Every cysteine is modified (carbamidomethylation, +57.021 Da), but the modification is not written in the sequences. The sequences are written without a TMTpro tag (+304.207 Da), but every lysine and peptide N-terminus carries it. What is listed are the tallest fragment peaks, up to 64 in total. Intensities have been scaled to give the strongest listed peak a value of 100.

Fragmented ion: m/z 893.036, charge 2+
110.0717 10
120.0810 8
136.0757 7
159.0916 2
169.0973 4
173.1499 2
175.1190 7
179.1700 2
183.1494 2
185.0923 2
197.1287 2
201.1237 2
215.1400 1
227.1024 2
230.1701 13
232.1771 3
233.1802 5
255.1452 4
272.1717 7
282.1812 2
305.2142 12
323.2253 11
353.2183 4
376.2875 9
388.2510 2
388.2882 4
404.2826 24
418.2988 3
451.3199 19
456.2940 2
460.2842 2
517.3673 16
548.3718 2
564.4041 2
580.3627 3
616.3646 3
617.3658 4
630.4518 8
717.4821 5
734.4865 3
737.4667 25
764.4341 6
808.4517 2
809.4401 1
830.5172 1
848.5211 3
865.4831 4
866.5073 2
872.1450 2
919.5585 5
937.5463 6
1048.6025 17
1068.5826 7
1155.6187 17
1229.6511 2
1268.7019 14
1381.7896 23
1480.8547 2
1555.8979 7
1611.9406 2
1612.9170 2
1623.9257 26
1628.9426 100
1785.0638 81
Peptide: VLLSMAEPALAIPR
Certainty: very high
Could also be: none
Molecular formula: C75[13C]7H142N18[15N]2O21S | Calculated monoisotopic mass: 1784.0555 Da | Intensity explained: 52% | Bond coverage: 10 of 13 | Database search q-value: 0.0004 | Measured neutral mass: 1784.057 Da | Residues the ladder does not order: P8-L10, A11-I12
Marked peaks: y1 175.12, y2-NH3 255.15, y2 272.17, PAL internal 282.18, intact tag 305.21, PALA internal 353.22, a1 376.29, b1 404.28, y4 456.29, b2 517.37, b3 630.45, b4 717.48, y7 737.47, b5-H2O 830.52, b5 848.52, y8 866.51, b6 919.56, y9 937.55, b7 1048.60, y10 1068.58, y11 1155.62, y12 1268.70, y13 1381.79, parent 1785.06

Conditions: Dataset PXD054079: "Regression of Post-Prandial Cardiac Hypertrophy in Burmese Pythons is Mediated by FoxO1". The biological source of the sample is Python bivittatus. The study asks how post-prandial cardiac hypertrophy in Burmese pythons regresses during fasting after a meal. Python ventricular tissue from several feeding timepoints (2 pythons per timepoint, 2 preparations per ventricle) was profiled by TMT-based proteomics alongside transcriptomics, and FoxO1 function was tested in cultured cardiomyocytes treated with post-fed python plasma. Proteins were digested with trypsin. Data were collected on Q Exactive HF-X. Multiply charged fragments may be listed at their singly charged m/z, since the data were charge-deconvoluted.